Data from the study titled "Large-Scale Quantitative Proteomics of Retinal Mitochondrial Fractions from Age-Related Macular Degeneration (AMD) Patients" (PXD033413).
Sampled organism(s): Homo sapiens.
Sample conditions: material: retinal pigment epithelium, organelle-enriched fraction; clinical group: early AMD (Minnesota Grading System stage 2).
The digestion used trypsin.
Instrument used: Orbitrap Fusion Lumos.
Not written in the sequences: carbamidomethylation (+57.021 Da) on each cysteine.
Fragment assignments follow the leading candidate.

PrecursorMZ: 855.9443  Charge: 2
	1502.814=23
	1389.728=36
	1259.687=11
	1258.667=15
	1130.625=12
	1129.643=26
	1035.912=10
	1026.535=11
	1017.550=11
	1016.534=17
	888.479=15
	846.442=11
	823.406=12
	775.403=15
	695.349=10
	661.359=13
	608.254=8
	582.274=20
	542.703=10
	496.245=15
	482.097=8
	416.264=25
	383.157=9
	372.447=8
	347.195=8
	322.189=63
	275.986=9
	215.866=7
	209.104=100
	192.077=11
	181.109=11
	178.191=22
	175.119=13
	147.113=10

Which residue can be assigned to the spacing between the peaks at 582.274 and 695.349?
It works out to 113.075, which fits leucine or isoleucine (L/I) (residue mass 113.084).

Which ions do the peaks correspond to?
y(1)+ +K at 147.11 | y(3)+ +AE at 347.20 | y(7)+ at 661.36 | y(8)+ +N at 775.40 | y(9)+ +L at 888.48 | y(10)+ +Q at 1016.53 | y(11)+ +I at 1129.64 | y(12)+ +E at 1258.67 | y(13)+ +M at 1389.73 | y(14)+ +I at 1502.81 | b(2)+ +AH at 209.10 | b(3)+ +I at 322.19 | b(5)+ +ME at 582.27 | b(6)+ +I at 695.35 | b(7)+ +Q at 823.41 | a(2)+ at 181.11

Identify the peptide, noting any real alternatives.
  AHIMEIQLNGGTVAEK (secure)